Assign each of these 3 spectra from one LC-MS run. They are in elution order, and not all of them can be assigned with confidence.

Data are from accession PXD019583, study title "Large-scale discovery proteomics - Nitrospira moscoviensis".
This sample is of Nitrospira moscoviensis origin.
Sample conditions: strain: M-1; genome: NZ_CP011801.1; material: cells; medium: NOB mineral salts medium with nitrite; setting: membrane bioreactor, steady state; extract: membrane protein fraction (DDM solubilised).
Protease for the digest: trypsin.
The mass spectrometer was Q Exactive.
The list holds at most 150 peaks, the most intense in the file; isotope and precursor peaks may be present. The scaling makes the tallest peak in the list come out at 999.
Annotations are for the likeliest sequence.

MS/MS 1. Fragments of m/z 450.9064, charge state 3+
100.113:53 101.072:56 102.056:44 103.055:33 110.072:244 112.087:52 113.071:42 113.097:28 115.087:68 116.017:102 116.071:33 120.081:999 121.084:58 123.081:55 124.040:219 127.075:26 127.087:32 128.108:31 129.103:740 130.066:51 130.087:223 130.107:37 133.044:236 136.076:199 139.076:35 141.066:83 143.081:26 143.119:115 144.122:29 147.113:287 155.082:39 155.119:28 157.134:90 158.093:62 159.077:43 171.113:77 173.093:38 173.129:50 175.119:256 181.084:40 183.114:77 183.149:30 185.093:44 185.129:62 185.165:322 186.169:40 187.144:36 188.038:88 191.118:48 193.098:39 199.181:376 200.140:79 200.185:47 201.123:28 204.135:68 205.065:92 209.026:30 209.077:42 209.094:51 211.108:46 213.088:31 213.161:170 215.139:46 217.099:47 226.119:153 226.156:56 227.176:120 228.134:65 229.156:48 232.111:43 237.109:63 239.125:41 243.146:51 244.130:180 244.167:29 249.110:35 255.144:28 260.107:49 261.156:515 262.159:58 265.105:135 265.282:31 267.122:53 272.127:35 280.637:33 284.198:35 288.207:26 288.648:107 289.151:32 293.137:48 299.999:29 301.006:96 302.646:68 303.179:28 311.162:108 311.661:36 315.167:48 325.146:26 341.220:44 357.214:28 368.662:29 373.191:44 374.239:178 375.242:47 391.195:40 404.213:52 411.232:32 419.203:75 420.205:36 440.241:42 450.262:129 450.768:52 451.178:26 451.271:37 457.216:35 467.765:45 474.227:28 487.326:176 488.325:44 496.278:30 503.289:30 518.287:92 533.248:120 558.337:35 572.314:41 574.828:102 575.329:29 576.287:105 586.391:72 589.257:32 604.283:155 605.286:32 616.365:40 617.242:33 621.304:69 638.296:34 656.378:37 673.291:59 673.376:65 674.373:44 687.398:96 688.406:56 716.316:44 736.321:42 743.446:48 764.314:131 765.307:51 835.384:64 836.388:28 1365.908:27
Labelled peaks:
120.081: imm(F)
129.103: y1-H2O
261.156: y2
147.113: y1
133.044: imm(C(cam))
130.087: y1-NH3
244.130: y2-NH3
374.239: y3
487.326: y4
604.283: b5
764.314: b6
533.248: b4
576.287: a5
419.203: b3
586.391: y5
302.646: b5^2
262.159: y2 M+1
121.084: imm(F) M+1
112.087: imm(R-NH3)
243.146: y2-H2O
375.242: y3 M+1
488.325: y4 M+1
373.191: int(C[+57.0215]VL)
341.220: int(LIN)
736.321: a6
130.107: y1-H2O M+1
420.205: b3 M+1
457.216: int(DRNA)
605.286: b5 M+1
244.167: y4^2
357.214: y3-NH3
Ranking:
1) FDRNAC[+57.0215]VLINK as its M+1 isotope | very high
PTMs: carbamidomethylation on C6

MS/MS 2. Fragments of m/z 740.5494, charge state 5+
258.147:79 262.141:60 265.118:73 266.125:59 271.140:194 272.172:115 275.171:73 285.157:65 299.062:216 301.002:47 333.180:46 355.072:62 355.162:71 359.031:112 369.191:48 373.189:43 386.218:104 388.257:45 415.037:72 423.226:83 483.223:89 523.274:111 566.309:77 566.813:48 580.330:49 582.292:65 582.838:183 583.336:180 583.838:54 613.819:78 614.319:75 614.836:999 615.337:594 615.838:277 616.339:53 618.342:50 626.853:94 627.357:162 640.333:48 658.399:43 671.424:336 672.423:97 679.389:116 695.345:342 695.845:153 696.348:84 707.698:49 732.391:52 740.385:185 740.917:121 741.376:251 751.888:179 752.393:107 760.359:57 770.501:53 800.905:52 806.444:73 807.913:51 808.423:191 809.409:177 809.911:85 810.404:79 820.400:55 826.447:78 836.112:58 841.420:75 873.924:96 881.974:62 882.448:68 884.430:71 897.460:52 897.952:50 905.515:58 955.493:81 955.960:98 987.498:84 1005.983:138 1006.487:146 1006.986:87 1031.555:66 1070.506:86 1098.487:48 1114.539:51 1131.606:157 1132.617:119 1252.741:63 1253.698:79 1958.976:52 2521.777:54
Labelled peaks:
695.345: y12^2
271.140: b3
751.888: y13^2
809.409: y14^2
695.845: y12^2 M+1
1006.487: y17^2 M+1
1005.983: y17^2
272.172: y2
523.274: y4
752.393: y13^2 M+1
386.218: y3
873.924: y15^2
1006.986: y17^2 M+2
809.911: y14^2 M+1
696.348: y12^2 M+2
613.819: y11^2
614.319: y11^2 M+1
884.430: b8-NH3
262.141: y4^2
369.191: y3-NH3
Ranking:
1) NGVVM[+15.9949]RVEQNYDHQTYEDLYGNRGTFAHNPR as its M+2 isotope | moderate
2) NGVVM[+15.9949]RVEQNYDHQ[+0.9840]TYEDLYGNRGTFAHNPR as its M+1 isotope | very low
3) NGVVM[+15.9949]RVEQN[+0.9840]YDHQTYEDLYGNRGTFAHNPR as its M+1 isotope | very low

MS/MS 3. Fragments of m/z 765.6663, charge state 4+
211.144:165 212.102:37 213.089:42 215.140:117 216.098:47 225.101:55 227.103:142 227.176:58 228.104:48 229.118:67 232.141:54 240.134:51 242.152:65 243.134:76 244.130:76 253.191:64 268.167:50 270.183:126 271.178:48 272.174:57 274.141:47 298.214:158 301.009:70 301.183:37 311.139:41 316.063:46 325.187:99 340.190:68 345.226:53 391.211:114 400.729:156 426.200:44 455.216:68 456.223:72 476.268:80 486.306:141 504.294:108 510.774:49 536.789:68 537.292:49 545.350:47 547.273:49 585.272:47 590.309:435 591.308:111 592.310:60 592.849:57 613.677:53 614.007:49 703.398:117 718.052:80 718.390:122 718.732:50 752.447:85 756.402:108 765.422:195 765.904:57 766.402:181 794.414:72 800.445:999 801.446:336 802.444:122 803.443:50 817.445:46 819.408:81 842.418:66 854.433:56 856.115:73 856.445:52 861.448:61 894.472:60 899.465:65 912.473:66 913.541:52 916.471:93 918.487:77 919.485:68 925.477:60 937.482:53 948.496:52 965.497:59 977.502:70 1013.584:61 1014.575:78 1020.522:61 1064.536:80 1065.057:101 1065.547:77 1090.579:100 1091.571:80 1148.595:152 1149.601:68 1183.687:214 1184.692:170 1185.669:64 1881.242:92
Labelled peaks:
800.445: y7
590.309: y5
801.446: y7 M+1
298.214: int(ALL)
400.729: y7^2
802.444: y7 M+2
703.398: y6
391.211: b3
591.308: y5 M+1
504.294: b4
1065.057: b19-NH3^2
1090.579: b10
325.187: int(PIN)
1064.536: b19-H2O^2
476.268: y4
1014.575: y9
918.487: b8
919.485: b8 M+1
536.789: b10-H2O^2
1185.669: b11-H2O
861.448: b7
592.310: y5 M+2
232.141: y2
345.226: y3
913.541: y8
803.443: y7 M+3
537.292: b10-H2O^2 M+1
301.183: b5^2
Ranking:
1) AYRIPPYGTALLM[+15.9949]THETLTIPINMIGR as its M+1 isotope | very high
PTMs: oxidation on M13